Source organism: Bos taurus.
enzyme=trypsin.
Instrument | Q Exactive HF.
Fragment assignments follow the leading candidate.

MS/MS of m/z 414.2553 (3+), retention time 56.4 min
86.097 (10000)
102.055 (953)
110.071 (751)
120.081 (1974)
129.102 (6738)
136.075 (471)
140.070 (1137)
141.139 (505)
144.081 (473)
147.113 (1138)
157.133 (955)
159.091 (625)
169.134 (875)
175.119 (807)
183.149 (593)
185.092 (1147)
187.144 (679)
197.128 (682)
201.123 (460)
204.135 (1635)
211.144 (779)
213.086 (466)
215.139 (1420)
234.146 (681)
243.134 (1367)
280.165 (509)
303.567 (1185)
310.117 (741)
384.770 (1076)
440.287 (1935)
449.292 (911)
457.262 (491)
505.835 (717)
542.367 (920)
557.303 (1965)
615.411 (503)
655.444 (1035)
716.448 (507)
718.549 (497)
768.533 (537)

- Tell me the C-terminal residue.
  Lysine [K].

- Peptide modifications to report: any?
  No modification to report.

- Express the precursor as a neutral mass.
  Subtract 1.00728 from the m/z and multiply the result by 3: 1239.744 Da.

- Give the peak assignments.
  - y1, 147.113
- y2, 204.135
- y5, 542.367
- y6, 655.444
- y7, 768.533
- y7++, 384.770
- y8++, 449.292
- y9++, 505.835
- y1-H2O, 129.102
- y8-H2O++, 440.287
- b2-H2O, 213.086
- a1, 102.055
- int PI-CO, 183.149
- int TL-CO, 187.144
- int TL-H2O, 197.128
- int PI, 211.144
- int TL, 215.139
- int LE, 243.134
- int TLEL, 457.262
- L/I immonium, 86.097

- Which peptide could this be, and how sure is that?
  ETLELLKPIGK [0.99]

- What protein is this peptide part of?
  Nestin (NES, A0AAA9SDR8), residues 619 to 629.